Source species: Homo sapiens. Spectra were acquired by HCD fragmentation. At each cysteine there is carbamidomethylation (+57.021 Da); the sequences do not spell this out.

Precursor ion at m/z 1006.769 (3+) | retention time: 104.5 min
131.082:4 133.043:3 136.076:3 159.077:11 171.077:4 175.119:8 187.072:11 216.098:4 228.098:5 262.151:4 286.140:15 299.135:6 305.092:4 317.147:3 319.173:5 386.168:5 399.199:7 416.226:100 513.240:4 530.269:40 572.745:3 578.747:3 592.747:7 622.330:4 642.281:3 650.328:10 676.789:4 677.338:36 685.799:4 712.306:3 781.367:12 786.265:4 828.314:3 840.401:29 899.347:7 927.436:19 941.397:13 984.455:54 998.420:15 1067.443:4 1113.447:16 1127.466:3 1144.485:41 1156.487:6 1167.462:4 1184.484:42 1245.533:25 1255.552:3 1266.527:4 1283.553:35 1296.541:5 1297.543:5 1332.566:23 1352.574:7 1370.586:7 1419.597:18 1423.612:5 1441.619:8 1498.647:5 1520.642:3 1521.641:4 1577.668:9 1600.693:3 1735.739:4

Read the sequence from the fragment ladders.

The uncharged mass of the precursor at m/z 1006.769 (3+) is 3017.285 Da.

y series from the C-terminal end, starting value H2O + H+ (19.018):
y1 175.119: +156.101 = R
y2 262.151: +87.032 = S
y3 319.173: +57.022 = G
y4 416.226: +97.053 = P
y5 530.269: +114.043 = N
y6 677.338: +147.069 = F
y7 840.401: +163.063 = Y
y8 927.436: +87.035 = S
y9 984.455: +57.019 = G
y10 1144.485: +160.030 = C(+57.02)
y11 1245.533: +101.048 = T
y12 1332.566: +87.033 = S
y13 1419.597: +87.031 = S
y14 1520.642: +101.045 = T
y15 1577.668: +57.026 = G
y17 1735.739: +158.071 = perhaps A + S, or G + T (order unknown)
Gap between the last y ion and the whole peptide (MH+): 1282.55 = an unresolved gap

Reading from the N-terminal end, the b series starts at a proton (1.007):
b? 187.072: +186.065 = perhaps W, or A + D, or E + G (order unknown)
b? 286.140: +99.068 = V
b? 650.328: +364.188 = an unresolved gap
b? 781.367: +131.039 = M
b? 941.397: +160.030 = C(+57.02)
b? 998.420: +57.023 = G
b? 1113.447: +115.027 = maybe D
b? 1184.484: +71.037 = A
b? 1283.553: +99.069 = V
b? 1370.586: +87.033 = S
b? 1441.619: +71.033 = A
b? 1498.647: +57.028 = G

So far the sequence reads [gap 186.065]V[gap 364.188]MCG[gap 115.027]AVSAGTSSTCGSYFNPGSR, with masses in place of the unread parts.

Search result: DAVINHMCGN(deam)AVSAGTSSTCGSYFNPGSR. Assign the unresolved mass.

DA accounts for the 186.065 gap (calc. 186.064).
INH accounts for the 364.188 gap (calc. 364.186).
N(deam) accounts for the 115.027 gap (calc. 115.027).
Whole peptide: calculated 3017.270 Da, measured 3017.285.

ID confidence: 0.99
Fragment assignments: y1 175.119 | y2 262.151 | y3 319.173 | y4 416.226 | y5 530.269 | y6 677.338 | y7 840.401 | y8 927.436 | y9 984.455 | y10 1144.485 | y10^2+ 572.745 | y11 1245.533 | y12 1332.566 | y13 1419.597 | y14 1520.642 | y15 1577.668 | y17 1735.739 | b2 187.072 | b3 286.140 | b6 650.328 | b7 781.367 | b8 941.397 | b9 998.420 | b10 1113.447 | b11 1184.484 | b11^2+ 592.747 | b12 1283.553 | b12^2+ 642.281 | b13 1370.586 | b13^2+ 685.799 | b14 1441.619 | b15 1498.647 | y4-NH3 399.199 | y5-NH3 513.240 | y10-NH3 1127.466 | b11-NH3 1167.462 | b12-NH3 1266.527 | b13-H2O 1352.574 | b13-H2O^2+ 676.789 | b14-H2O 1423.612 | b14-H2O^2+ 712.306 | a2 159.077 | a6 622.330 | a11 1156.487 | a12 1255.552 | int. SAG 216.098 | int. CGS 305.092 | int. SAGT 317.147 | immonium C(cam) 133.043 | immonium Y 136.076 | y14 13C 1521.641